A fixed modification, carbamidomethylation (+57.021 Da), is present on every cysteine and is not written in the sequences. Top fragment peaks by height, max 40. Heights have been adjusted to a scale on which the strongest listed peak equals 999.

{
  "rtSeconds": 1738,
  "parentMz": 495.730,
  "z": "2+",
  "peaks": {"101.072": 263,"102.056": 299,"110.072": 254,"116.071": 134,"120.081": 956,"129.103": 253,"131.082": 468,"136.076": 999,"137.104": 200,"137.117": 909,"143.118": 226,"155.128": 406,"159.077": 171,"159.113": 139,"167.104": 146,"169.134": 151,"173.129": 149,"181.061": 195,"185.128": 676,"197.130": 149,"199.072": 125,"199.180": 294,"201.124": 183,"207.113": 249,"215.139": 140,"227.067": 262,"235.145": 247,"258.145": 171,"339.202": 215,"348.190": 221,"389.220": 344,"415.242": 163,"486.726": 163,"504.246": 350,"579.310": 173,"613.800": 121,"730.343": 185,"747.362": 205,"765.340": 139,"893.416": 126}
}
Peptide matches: {"QDGSVDFGR(+10.01)": "98%"}
Modifications: a heavy SILAC label on R9
Formula: C34[13C]6H61N9[15N]4O16
Backbone bonds with an ion: 4 of 8
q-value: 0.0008
Protein: Fibrinogen beta chain (FGB, P02675)
Location: 286-294
Neutral mass: 989.445 Da
Marked peaks:
m/z 185.128: y1
m/z 389.220: y3
m/z 504.246: y4
m/z 747.362: y7
m/z 730.343: y7-NH3
m/z 227.067: b2-NH3
m/z 101.072: a1
m/z 486.726: precursor-H2O++
m/z 120.081: imm(F)

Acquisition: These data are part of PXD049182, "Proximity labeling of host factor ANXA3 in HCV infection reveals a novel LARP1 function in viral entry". The study looks for host proteins near annexin A3 (ANXA3) in hepatitis C virus-infected hepatoma cells, using BioID2 proximity labeling with SILAC quantification. ANXA3-BioID2 or BioID2-only cells, HCV-infected or uninfected, were biotin-labeled. Recorded for this sample: organism: Homo sapiens; hepatitis C virus; strain: Huh7.5; material: cell lysate streptavidin pull-down; extract: biotinylated proteins, streptavidin enrichment, in-gel trypsin digest. The protease here was trypsin. Acquisition: HCD on Q Exactive.